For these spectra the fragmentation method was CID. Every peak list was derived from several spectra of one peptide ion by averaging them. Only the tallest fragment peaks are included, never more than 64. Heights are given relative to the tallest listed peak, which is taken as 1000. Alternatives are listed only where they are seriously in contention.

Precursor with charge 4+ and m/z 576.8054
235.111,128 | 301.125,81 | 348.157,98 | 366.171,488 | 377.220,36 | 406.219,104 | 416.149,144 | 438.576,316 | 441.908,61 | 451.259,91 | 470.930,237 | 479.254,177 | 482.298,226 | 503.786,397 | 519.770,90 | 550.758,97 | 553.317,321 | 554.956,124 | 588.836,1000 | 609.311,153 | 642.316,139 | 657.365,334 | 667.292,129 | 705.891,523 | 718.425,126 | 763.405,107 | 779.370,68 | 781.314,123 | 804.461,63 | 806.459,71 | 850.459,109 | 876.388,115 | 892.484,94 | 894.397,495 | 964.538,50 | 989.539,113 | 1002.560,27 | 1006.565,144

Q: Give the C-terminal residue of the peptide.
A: That is arginine (R).

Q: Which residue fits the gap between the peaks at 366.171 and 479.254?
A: A residue mass of 113.084, that of leucine or isoleucine (L/I), matches the observed gap of 113.083.

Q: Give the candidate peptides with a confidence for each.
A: LDHIYHDPHAVPSSPRPPLR
Match probability: 0.99
Alternative assignments: -

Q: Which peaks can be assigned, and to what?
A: int. PH (235.111); int. YH (301.125); b3-H2O (348.157); b3 (366.171); int. YHD (416.149); y12³⁺ (438.576); a4 (451.259); y13³⁺ (470.930); b4 (479.254); y4 (482.298); y9²⁺ (503.786); y18⁴⁺ (519.770); y10²⁺ (553.317); y15³⁺ (554.956); y11²⁺ (588.836); y16³⁺ (609.311); b5 (642.316); y12²⁺ (657.365); y13²⁺ (705.891); y6-NH3 (718.425); y14²⁺ (763.405); b6 (779.370); y7-H2O (804.461); b7-H2O (876.388); y8-NH3 (892.484); b7 (894.397); y9-NH3 (989.539); y9 (1006.565)